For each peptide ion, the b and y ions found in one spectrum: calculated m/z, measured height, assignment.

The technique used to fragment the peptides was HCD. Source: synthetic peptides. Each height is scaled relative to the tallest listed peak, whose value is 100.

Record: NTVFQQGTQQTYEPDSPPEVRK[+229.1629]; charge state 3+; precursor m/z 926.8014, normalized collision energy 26
216.098	26	b2
315.166	35	b3
462.235	13	b4
477.800	26	y6^2
521.316	39	y7^2
590.293	9	b5
627.356	100	y9^2
691.878	26	y10^2
718.352	9	b6
773.409	35	y11^2
823.933	39	y12^2
876.421	9	b8
887.962	35	y13^2
951.992	17	y14^2
1002.515	17	y15^2
1031.026	83	y16^2
1041.625	13	y7
1095.055	39	y17^2
1159.085	17	y18^2
1232.619	30	y19^2

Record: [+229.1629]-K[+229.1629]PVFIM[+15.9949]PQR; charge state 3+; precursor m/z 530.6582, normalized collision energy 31
175.119	28	y1
294.218	100	b1^2
342.744	3	b2^2
392.278	23	b3^2
400.230	11	y3
465.812	28	b4^2
502.273	7	y8^2
522.354	35	b5^2
547.266	5	y4
587.428	25	b1
595.872	38	b6^2
644.399	3	b7^2
660.350	6	y5
708.428	11	b8^2
783.549	2	b3
807.418	12	y6
906.487	4	y7
1003.539	31	y8
1043.702	2	b5

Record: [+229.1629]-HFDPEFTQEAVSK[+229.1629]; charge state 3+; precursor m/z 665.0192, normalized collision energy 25
281.692	2	y3^2
315.166	2	b3^2
367.229	3	b1
376.276	28	y1
428.214	24	b5^2
445.761	2	y6^2
463.308	100	y2
501.748	19	b6^2
514.298	4	b2
552.272	18	b7^2
562.376	62	y3
616.301	24	b8^2
629.324	34	b3
633.413	52	y4
680.822	85	b9^2
682.867	1	y10^2
716.341	46	b10^2
762.456	31	y5
765.875	4	b11^2
809.391	3	b12^2
855.420	24	b5
890.514	7	y6
991.562	5	y7
1002.488	25	b6
1103.536	17	b7
1231.594	3	b8
1360.637	2	b9
1431.674	2	b10

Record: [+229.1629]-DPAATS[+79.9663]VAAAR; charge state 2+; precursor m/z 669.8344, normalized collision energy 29
175.119	28	y1
246.156	9	y2
317.193	11	y3
345.197	100	b1
388.230	12	y4
487.299	21	y5
513.287	5	b3
584.324	9	b4
685.372	5	b5
994.472	15	y10
1022.476	4	b8
1093.513	3	b9
1164.550	4	b10

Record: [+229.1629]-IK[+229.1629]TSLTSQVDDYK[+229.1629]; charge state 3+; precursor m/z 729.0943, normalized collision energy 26
659.411	100	b8^2
708.945	100	b9^2
769.393	100	y4
823.972	100	b11^2